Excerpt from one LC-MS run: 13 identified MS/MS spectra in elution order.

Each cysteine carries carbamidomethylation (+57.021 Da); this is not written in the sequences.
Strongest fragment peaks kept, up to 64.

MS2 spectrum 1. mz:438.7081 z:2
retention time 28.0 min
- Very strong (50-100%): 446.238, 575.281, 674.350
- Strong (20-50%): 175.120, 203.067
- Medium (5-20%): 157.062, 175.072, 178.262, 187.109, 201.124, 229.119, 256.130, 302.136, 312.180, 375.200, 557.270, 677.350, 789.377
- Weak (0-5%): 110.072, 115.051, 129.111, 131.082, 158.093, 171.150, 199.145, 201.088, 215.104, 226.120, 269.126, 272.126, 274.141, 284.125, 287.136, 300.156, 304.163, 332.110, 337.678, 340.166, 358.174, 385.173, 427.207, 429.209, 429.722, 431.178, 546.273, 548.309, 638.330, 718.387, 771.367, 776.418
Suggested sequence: SDVEAAER, probability 99%
Theoretical neutral mass: 875.3985 Da | Precursor mass error: +3.6 ppm | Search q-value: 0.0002 | Organism: Rhizobium etli
Peak labels: {"y1": 175.120, "y2": 304.163, "y3": 375.200, "y4": 446.238, "y5": 575.281, "y6": 674.350, "y6^2+": 337.678, "y7": 789.377, "b2": 203.067, "b3": 302.136, "b4": 431.178, "y1-17": 158.093, "y2-17": 287.136, "y3-17": 358.174, "y4-17": 429.209, "y5-18": 557.270, "y7-18": 771.367, "b3-18": 284.125, "a2": 175.072, "a3": 274.141, "DV-28 internal": 187.109, "EA internal": 201.088, "VE-28 internal": 201.124, "DV internal": 215.104, "VE internal": 229.119, "EAA internal": 272.126, "VEA internal": 300.156}

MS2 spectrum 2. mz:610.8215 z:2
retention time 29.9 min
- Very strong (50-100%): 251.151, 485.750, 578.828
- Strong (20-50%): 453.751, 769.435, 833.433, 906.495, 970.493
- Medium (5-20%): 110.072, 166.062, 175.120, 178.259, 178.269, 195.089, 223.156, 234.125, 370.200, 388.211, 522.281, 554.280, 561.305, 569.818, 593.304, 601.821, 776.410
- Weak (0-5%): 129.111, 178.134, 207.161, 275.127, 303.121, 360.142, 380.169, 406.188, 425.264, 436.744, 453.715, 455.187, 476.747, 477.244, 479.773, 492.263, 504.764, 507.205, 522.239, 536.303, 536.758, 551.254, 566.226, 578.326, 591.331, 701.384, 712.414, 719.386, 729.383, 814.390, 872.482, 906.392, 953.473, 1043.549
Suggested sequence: LHHGGQVGLM(ox)R, probability 99%
Theoretical neutral mass: 1219.6244 Da | Precursor mass error: +3.3 ppm | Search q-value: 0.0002 | Organism: Rhizobium etli
Peak labels: {"y1": 175.120, "y4": 492.263, "y5": 591.331, "y6": 719.386, "y7": 776.410, "y8": 833.433, "y9": 970.493, "y9^2+": 485.750, "y10^2+": 554.280, "b2": 251.151, "b3": 388.211, "b7": 729.383, "y7-64": 712.414, "y8-64": 769.435, "y9-64": 906.495, "y9-17": 953.473, "y9-64^2+": 453.751, "y10-64": 1043.549, "y10-64^2+": 522.281, "b3-18": 370.200, "a2": 223.156, "a7": 701.384, "precursor-18^2+": 601.821, "HG internal": 195.089, "HH internal": 275.127, "HGGQ internal": 380.169, "H immonium": 110.072}

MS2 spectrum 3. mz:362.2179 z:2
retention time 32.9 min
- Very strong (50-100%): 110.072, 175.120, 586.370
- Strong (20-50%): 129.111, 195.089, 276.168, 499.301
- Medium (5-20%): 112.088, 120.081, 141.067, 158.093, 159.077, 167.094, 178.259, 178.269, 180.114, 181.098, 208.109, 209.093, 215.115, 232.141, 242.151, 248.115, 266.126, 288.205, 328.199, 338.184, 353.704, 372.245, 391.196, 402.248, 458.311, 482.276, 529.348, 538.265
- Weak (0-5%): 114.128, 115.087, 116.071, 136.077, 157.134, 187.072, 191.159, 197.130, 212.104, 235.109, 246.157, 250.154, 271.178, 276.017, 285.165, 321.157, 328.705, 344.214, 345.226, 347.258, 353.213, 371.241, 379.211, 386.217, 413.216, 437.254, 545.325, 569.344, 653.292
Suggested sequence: HGALLGR, probability 99%
Theoretical neutral mass: 722.4188 Da | Precursor mass error: +3.4 ppm | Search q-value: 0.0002 | Organism: Rhizobium etli
Peak labels: {"y1": 175.120, "y2": 232.141, "y3": 345.226, "y4": 458.311, "y5": 529.348, "y6": 586.370, "b2": 195.089, "b3": 266.126, "b4": 379.211, "y1-17": 158.093, "y2-17": 215.115, "y3-17": 328.199, "y6-17": 569.344, "b3-18": 248.115, "a2": 167.094, "precursor-18^2+": 353.213, "precursor-17^2+": 353.704, "GAL internal": 242.151, "H immonium": 110.072, "R-17 immonium": 112.088}

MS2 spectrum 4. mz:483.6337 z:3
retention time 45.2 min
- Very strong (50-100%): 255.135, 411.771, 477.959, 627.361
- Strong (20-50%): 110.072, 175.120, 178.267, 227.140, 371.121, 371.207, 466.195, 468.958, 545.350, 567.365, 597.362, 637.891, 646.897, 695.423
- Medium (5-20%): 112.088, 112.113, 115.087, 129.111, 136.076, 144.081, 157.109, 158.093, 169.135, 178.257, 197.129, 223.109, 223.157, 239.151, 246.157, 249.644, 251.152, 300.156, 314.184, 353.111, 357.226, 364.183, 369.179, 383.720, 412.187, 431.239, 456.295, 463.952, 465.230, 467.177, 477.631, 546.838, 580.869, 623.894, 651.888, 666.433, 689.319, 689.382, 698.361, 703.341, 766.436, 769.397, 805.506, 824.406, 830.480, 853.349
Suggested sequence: RVTPLVRPVAANR, probability 99%
Theoretical neutral mass: 1447.8736 Da | Precursor mass error: +3.9 ppm | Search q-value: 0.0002 | Organism: Rhizobium etli
Peak labels: {"y1": 175.120, "y4": 431.239, "y6": 627.361, "y6^2+": 314.184, "y10^2+": 546.838, "y11^2+": 597.362, "y12^2+": 646.897, "b3": 357.226, "b5": 567.365, "b6": 666.433, "b7^2+": 411.771, "b10^2+": 545.350, "b11^2+": 580.869, "b12^2+": 637.891, "y1-18": 157.109, "y1-17": 158.093, "y7-17": 766.436, "y7-17^2+": 383.720, "b2-17": 239.151, "b7-17": 805.506, "precursor-18^3+": 477.631, "precursor-17^3+": 477.959, "PV-28 internal": 169.135, "PV internal": 197.129, "R-17 immonium": 112.088}

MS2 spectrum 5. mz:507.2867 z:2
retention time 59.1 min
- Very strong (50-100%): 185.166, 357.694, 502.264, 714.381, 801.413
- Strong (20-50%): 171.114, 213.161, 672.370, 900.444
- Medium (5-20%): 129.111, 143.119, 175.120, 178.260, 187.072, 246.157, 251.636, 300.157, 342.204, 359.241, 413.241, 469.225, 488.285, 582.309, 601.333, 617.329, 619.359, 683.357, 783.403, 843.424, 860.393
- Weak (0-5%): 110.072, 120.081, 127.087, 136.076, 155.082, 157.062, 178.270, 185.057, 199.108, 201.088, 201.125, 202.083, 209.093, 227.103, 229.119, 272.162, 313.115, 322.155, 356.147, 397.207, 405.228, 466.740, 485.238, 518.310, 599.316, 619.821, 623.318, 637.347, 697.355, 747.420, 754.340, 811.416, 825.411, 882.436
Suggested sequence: LVEAVPTER, probability 99%
Theoretical neutral mass: 1012.5553 Da | Precursor mass error: +3.5 ppm | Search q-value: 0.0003 | Organism: Rhizobium etli
Peak labels: {"y1": 175.120, "y4": 502.264, "y4^2+": 251.636, "y5": 601.333, "y6": 672.370, "y7": 801.413, "b2": 213.161, "b3": 342.204, "b4": 413.241, "y4-17": 485.238, "y7-18": 783.403, "a2": 185.166, "PT internal": 199.108, "EA internal": 201.088, "VE-28 internal": 201.125, "VE internal": 229.119}
Probable co-eluting peptide: LGEPEEIAR/2 at m/z 507.27, with b2 171.114, y2 246.157, b3 300.157, y3 359.241, b4 397.207, y4 488.285, y5 617.329, y6 714.381, y7 843.424, y8 900.444

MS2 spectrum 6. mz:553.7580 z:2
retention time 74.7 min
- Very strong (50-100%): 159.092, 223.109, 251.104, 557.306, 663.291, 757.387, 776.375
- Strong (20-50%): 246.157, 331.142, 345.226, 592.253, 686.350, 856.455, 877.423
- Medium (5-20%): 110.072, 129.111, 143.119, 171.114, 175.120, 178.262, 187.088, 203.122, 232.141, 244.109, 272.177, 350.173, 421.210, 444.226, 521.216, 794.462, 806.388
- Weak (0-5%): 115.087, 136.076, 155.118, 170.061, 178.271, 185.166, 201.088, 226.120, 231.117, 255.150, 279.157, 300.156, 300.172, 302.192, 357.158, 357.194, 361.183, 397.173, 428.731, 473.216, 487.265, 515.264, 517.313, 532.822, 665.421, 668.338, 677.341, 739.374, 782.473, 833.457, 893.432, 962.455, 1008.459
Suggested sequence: SGWLAACDAR, probability 99%
Theoretical neutral mass: 1105.4975 Da | Precursor mass error: +3.6 ppm | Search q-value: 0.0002 | Organism: Rhizobium etli
Peak labels: {"y1": 175.120, "y2": 246.157, "y3": 361.183, "y4": 521.216, "y5": 592.253, "y6": 663.291, "y7": 776.375, "y8": 962.455, "b3": 331.142, "b4": 444.226, "b5": 515.264, "y8-17^2+": 473.216, "a5": 487.265, "GWL internal": 357.194, "W immonium": 159.092}
Probable co-eluting peptide: SYVAEPDLGR/2 at m/z 553.78, with y2 232.141, b2 251.104, y3 345.226, b3 350.173, b4 421.210, y5 557.306, y6 686.350, y7 757.387, y8 856.455

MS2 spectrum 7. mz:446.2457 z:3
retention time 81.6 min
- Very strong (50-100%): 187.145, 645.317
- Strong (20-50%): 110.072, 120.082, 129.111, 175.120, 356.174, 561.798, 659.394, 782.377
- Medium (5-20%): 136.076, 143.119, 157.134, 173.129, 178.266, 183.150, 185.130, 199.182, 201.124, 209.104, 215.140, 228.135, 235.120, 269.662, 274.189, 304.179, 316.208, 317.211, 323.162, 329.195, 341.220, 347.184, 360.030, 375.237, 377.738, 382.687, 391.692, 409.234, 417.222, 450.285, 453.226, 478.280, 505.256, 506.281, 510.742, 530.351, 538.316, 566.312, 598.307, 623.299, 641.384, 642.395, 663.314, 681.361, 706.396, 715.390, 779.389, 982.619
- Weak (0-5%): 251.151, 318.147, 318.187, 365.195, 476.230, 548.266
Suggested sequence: TLLNIHPMGNAR, probability 99%
Theoretical neutral mass: 1335.7081 Da | Precursor mass error: +5.3 ppm | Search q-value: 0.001 | Organism: Rhizobium etli
Peak labels: {"y1": 175.120, "y4": 417.222, "y5": 548.266, "y6": 645.317, "y6^2+": 323.162, "y7": 782.377, "y7^2+": 391.692, "y9^2+": 505.256, "y10^2+": 561.798, "b2": 215.140, "a2": 187.145, "LN internal": 228.135, "HP internal": 235.120, "IH internal": 251.151, "LLN internal": 341.220, "NIH internal": 365.195, "LNIH internal": 478.280, "H immonium": 110.072}

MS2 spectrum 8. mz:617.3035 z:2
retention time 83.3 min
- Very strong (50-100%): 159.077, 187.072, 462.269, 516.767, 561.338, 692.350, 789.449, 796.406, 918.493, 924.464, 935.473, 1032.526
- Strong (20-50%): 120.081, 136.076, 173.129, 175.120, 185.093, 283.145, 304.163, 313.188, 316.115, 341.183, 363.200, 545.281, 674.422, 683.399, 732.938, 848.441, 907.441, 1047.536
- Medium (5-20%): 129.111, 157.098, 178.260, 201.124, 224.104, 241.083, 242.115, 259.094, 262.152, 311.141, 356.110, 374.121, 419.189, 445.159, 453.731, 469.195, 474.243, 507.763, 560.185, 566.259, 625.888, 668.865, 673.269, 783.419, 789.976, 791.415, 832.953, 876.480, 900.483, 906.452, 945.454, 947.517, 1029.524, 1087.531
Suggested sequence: DAEEDLVVTSR, probability 99%
Theoretical neutral mass: 1232.5885 Da | Precursor mass error: +3.2 ppm | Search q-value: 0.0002 | Organism: Rhizobium etli
Peak labels: {"y1": 175.120, "y2": 262.152, "y3": 363.200, "y4": 462.269, "y5": 561.338, "y6": 674.422, "y7": 789.449, "y8": 918.493, "y9": 1047.536, "b2": 187.072, "b3": 316.115, "b4": 445.159, "b5": 560.185, "b6": 673.269, "y8-18": 900.483, "y9-18": 1029.524, "a2": 159.077, "EED-18 internal": 356.110, "EED internal": 374.121}

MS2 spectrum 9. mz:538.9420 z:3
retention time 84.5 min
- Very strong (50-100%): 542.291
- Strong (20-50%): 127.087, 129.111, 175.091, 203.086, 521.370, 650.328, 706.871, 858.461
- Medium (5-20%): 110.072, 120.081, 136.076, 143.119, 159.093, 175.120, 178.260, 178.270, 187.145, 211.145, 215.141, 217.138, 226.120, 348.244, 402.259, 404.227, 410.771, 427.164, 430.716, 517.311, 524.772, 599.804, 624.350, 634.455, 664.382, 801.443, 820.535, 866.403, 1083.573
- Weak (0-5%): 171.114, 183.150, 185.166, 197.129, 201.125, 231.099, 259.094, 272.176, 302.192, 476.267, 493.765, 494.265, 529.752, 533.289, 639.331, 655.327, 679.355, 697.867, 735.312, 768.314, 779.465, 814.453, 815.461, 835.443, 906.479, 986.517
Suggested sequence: AMITDPQGHFITQR, probability 99%
Theoretical neutral mass: 1613.7984 Da | Precursor mass error: +3.6 ppm | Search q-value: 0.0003 | Organism: Rhizobium etli
Peak labels: {"y1": 175.120, "y3": 404.227, "y4": 517.311, "y5": 664.382, "y6": 801.443, "y7": 858.461, "y8": 986.517, "y8^2+": 493.765, "y9": 1083.573, "y9^2+": 542.291, "y10^2+": 599.804, "y11^2+": 650.328, "y12^2+": 706.871, "b2": 203.086, "y9-18^2+": 533.289, "y12-18^2+": 697.867, "a2": 175.091, "IT-28 internal": 187.145, "IT-18 internal": 197.129, "IT internal": 215.141, "PQ internal": 226.120, "H immonium": 110.072, "F immonium": 120.081, "y8^2+ isotope": 494.265}

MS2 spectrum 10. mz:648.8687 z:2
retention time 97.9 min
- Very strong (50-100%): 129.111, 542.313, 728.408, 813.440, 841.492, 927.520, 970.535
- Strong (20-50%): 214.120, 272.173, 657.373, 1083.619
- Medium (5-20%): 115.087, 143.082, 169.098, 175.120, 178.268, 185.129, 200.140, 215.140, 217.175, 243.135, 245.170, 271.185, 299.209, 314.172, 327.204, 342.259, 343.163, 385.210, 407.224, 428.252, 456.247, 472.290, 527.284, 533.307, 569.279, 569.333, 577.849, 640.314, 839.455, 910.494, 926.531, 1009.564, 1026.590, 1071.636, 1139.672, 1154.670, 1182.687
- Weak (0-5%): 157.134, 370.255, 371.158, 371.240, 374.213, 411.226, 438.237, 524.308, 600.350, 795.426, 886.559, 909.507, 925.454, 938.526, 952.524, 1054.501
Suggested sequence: AAALEIAGQTVPR, probability 99%
Theoretical neutral mass: 1295.7197 Da | Precursor mass error: +2.4 ppm | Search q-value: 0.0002 | Organism: Rhizobium etli
Peak labels: {"y1": 175.120, "y2": 272.173, "y3": 371.240, "y4": 472.290, "y5": 600.350, "y6": 657.373, "y7": 728.408, "y8": 841.492, "y9": 970.535, "y10": 1083.619, "y10^2+": 542.313, "b2": 143.082, "b3": 214.120, "b4": 327.204, "b5": 456.247, "b6": 569.333, "y9-18": 952.524, "y10-18^2+": 533.307, "b5-18": 438.237, "a2": 115.087, "a4": 299.209, "a5": 428.252, "AL-28 internal": 157.134, "AL internal": 185.129, "LE-28 internal": 215.140, "LE internal": 243.135, "ALE internal": 314.172, "AALE internal": 385.210}

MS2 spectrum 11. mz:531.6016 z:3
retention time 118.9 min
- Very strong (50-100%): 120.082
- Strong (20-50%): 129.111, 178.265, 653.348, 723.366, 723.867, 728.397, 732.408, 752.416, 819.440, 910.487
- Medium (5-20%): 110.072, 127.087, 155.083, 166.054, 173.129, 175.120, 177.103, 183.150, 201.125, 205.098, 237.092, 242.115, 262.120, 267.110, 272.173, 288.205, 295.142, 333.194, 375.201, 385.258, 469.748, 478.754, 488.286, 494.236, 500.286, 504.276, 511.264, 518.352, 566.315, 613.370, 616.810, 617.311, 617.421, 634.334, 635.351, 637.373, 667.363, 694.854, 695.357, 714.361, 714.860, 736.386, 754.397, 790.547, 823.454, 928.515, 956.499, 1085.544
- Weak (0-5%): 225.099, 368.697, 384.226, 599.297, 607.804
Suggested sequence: FGGVFEHSPFIAER, probability 99%
Theoretical neutral mass: 1591.7783 Da | Precursor mass error: +2.9 ppm | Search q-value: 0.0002 | Organism: Rhizobium etli
Peak labels: {"y1": 175.120, "y3": 375.201, "y4": 488.286, "y5": 635.351, "y6": 732.408, "y7": 819.440, "y8": 956.499, "y8^2+": 478.754, "y9": 1085.544, "y10^2+": 616.810, "y12^2+": 694.854, "y13^2+": 723.366, "b2": 205.098, "b3": 262.120, "y8-18^2+": 469.748, "y10-18^2+": 607.804, "y13-18^2+": 714.361, "y13-17^2+": 714.860, "a2": 177.103, "HS internal": 225.099, "EH internal": 267.110, "H immonium": 110.072, "F immonium": 120.082, "y10^2+ isotope": 617.311, "y12^2+ isotope": 695.357, "y13^2+ isotope": 723.867}

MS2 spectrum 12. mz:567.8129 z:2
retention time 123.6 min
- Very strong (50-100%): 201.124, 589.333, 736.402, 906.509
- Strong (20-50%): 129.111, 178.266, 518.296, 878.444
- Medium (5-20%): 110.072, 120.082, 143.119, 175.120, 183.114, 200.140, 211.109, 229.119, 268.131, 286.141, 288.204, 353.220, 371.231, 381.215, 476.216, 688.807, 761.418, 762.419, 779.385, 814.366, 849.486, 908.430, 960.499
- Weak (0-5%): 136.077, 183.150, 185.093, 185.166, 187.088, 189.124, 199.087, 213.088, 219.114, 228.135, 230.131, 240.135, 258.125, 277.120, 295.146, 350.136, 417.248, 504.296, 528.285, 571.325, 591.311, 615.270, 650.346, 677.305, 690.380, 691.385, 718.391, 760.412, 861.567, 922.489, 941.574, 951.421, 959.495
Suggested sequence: EVGLFATELR, probability 99%
Theoretical neutral mass: 1133.6081 Da | Precursor mass error: +2.8 ppm | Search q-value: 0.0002 | Organism: Rhizobium etli
Peak labels: {"y1": 175.120, "y2": 288.204, "y3": 417.248, "y4": 518.296, "y5": 589.333, "y6": 736.402, "y7": 849.486, "y8": 906.509, "b2": 229.119, "b3": 286.141, "y5-18": 571.325, "b2-18": 211.109, "b3-18": 268.131, "b4-18": 381.215, "b5-18": 528.285, "a2": 201.124, "FA internal": 219.114, "F immonium": 120.082}

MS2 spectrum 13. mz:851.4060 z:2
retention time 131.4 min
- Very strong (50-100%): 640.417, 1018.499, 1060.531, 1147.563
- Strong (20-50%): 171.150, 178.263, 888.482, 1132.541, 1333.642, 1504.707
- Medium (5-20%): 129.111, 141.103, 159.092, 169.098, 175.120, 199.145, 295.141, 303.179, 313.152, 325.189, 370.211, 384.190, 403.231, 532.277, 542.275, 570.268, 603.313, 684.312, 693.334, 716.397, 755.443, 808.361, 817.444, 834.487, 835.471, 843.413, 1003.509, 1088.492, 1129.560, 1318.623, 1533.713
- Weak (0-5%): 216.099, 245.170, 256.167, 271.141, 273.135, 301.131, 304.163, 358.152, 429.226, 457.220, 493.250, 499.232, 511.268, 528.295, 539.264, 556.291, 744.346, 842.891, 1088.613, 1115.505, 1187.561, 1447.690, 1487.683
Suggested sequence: APSQWNPIDNFEGAR, probability 99%
Theoretical neutral mass: 1700.7907 Da | Precursor mass error: +4.0 ppm | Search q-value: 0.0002 | Organism: Rhizobium etli
Peak labels: {"y1": 175.120, "y3": 303.179, "y6": 693.334, "y7": 808.361, "y9": 1018.499, "y10": 1132.541, "y11": 1318.623, "y13": 1533.713, "b2": 169.098, "b4": 384.190, "b5": 570.268, "b6": 684.312, "a2": 141.103, "a5": 542.275, "precursor-17^2+": 842.891, "PSQ-18 internal": 295.141, "PSQ internal": 313.152, "NPI internal": 325.189, "PSQW internal": 499.232, "WNPI internal": 511.268, "W immonium": 159.092}
Probable co-eluting peptide: VVGNWSGDATLAEVER/2 at m/z 851.93, with b2 199.145, b3 256.167, y2 304.163, b4 370.211, y3 403.231, y4 532.277, b5 556.291, y5 603.313, y6 716.397, y7 817.444, y8 888.482, y9 1003.509, y10 1060.531, y11 1147.563, y12 1333.642, y13 1447.690, y14 1504.707

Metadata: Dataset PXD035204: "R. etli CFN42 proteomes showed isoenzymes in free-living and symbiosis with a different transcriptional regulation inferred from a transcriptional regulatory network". This sample is of Rhizobium etli CFN 42 origin. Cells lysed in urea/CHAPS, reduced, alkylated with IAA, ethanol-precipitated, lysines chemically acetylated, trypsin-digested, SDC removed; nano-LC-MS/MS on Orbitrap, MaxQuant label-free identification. Sample conditions: strain: CFN42; material: bacteroids from root nodules; setting: symbiosis with Phaseolus vulgaris; time: 18 days post-inoculation. Proteins were subjected to digestion with trypsin. The measurements used LTQ as the mass spectrometer and HCD for fragmentation.